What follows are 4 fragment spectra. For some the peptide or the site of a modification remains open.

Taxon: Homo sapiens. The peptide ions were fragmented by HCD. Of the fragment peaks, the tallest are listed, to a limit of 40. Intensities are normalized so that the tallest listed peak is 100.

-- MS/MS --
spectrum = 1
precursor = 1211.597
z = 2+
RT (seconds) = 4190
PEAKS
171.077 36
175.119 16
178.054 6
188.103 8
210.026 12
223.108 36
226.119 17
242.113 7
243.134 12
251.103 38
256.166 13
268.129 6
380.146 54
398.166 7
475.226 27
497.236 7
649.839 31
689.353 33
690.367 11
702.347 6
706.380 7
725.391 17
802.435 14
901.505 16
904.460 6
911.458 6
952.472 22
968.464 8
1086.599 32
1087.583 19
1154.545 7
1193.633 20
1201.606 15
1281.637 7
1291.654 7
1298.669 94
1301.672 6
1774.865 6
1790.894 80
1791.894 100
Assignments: 175.119 -> y(1); 223.108 -> int. SY-CO; 243.134 -> int. LE; 251.103 -> int. SY; 380.146 -> int. SYE; 398.166 -> int. PDGQ; 475.226 -> y(4); 497.236 -> int. PDGQV; 649.839 -> y(12)++; 689.353 -> y(6); 706.380 -> y(13)++; 802.435 -> y(7); 901.505 -> y(8); 1086.599 -> y(10); 1201.606 -> y(11); 1281.637 -> y(12)-NH3; 1298.669 -> y(12); 1790.894 -> y(16); 1791.894 -> y(16) iso1
What it could be:
1. SSSLEKSYELPDGQVITIGNER (90%)

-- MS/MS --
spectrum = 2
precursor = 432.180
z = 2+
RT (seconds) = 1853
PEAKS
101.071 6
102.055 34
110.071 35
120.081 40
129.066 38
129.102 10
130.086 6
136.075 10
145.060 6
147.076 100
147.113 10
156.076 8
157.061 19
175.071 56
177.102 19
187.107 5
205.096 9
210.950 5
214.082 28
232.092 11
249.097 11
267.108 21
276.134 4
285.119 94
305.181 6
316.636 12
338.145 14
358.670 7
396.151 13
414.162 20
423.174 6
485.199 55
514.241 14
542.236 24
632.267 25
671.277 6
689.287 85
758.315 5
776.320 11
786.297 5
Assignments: 102.055 -> E immonium; 110.071 -> H immonium; 120.081 -> F immonium; 145.060 -> int. SG; 147.076 -> a(2); 157.061 -> b(2)-H2O; 175.071 -> b(2); 177.102 -> int. GF-CO; 205.096 -> int. GF; 214.082 -> b(3)-H2O; 232.092 -> b(3); 267.108 -> y(2)-H2O; 276.134 -> int. GFA; 285.119 -> y(2); 316.636 -> y(5)++; 338.145 -> int. AQ[Deamidated]H; 396.151 -> y(3)-H2O; 414.162 -> y(3); 423.174 -> precursor-H2O++; 485.199 -> y(4); 632.267 -> y(5); 671.277 -> y(6)-H2O; 689.287 -> y(6); 758.315 -> y(7)-H2O; 776.320 -> y(7)
What it could be:
1. SSGFAQ[Deamidated]HE (99%)

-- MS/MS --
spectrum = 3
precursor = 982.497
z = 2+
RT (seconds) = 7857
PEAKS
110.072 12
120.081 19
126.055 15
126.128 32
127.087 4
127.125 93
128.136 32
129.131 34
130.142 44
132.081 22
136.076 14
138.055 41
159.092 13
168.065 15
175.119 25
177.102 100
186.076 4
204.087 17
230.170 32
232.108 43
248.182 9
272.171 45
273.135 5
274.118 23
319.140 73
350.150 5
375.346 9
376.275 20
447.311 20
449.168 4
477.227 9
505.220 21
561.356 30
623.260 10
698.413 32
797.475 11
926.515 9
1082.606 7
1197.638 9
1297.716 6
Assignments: 110.072 -> H immonium; 120.081 -> F immonium; 136.076 -> Y immonium; 159.092 -> W immonium; 797.475 -> y(7); 926.515 -> y(8); 1082.606 -> y(10); 1197.638 -> y(11)
What it could be:
1. [Carbamyl]-FKWYVDGVEVHNAKTK (65%)
2. FLC[Carbamidomethyl]HLSRQQLRMAM[Oxidation]R at M+1 (10%)
3. something else (25%)

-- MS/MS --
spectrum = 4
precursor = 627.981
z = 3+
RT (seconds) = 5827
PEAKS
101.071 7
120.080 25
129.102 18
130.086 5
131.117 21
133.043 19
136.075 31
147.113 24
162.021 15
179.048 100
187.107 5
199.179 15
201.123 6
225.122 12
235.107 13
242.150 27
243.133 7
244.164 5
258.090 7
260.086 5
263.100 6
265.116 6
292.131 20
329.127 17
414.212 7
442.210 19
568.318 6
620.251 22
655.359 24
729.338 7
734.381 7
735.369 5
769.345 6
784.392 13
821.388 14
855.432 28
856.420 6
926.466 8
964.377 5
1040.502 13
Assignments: 101.071 -> Q immonium; 129.102 -> y(1)-H2O; 130.086 -> y(1)-NH3; 147.113 -> y(1); 225.122 -> b(2)-NH3; 242.150 -> b(2); 260.086 -> int. DGS; 568.318 -> y(5); 655.359 -> y(6); 729.338 -> b(7); 784.392 -> y(7); 855.432 -> y(8); 926.466 -> y(9); 1040.502 -> y(10)
What it could be:
1. IQDGSLDLNAAESGVQHK (99%)